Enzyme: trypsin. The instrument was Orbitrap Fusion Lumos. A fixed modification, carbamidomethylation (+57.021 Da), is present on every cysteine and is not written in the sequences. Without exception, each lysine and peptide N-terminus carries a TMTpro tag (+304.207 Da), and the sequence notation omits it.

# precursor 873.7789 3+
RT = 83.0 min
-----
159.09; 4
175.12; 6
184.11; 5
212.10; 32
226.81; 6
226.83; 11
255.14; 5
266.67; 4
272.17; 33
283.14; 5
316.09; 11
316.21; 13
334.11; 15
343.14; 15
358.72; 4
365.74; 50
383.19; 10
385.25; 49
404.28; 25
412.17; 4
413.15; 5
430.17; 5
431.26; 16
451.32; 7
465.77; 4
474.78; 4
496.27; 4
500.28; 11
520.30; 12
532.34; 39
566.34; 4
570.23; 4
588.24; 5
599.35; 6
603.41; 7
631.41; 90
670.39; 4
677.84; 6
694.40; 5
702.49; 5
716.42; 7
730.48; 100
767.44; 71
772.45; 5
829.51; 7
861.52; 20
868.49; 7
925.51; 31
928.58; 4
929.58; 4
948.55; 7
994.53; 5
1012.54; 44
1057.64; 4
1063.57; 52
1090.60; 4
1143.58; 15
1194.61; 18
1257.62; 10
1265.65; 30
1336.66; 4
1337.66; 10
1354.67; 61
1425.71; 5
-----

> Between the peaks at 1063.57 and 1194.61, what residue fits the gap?
The gap is 131.04, which matches methionine (M), residue mass 131.04.

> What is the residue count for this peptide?
Peptide length = 22 residues.

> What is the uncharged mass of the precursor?
Computed: 2618.315 Da. Method: (m/z − 1.00728) × 3.

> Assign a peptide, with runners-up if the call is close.
VQVVMSDMAPNMSGTPAVDIPR
Chance of being right: 99%
Lower-ranked matches: none

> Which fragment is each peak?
[(175.12, "y1"), (272.17, "y2"), (385.25, "y3"), (500.28, "y4"), (599.35, "y5"), (670.39, "y6"), (767.44, "y7"), (868.49, "y8"), (925.51, "y9"), (1012.54, "y10"), (1143.58, "y11"), (1257.62, "y12"), (1354.67, "y13"), (677.84, "y13(2+)"), (1425.71, "y14"), (404.28, "b1"), (532.34, "b2"), (631.41, "b3"), (730.48, "b4"), (861.52, "b5"), (948.55, "b6"), (1063.57, "b7"), (1194.61, "b8"), (1265.65, "b9"), (255.14, "y2-NH3"), (994.53, "y10-H2O"), (1336.66, "y13-H2O"), (603.41, "a3"), (702.49, "a4"), (184.11, "PN-CO internal"), (212.10, "PN internal"), (283.14, "APN internal"), (316.09, "MSD-H2O internal"), (334.11, "MSD internal"), (343.14, "PNM internal"), (383.19, "PAVD internal"), (430.17, "PNMS internal"), (496.27, "PAVDI internal"), (588.24, "PNMSGT internal")]
Likely also present: SQPVLVQPGQTGAMNSTLWVGPEIQDK (4+, m/z 872.97): y1 451.32, b2 520.30, y2 566.34, y3 694.40, b4 716.42, b5 829.51, b6 928.58, y7 1090.60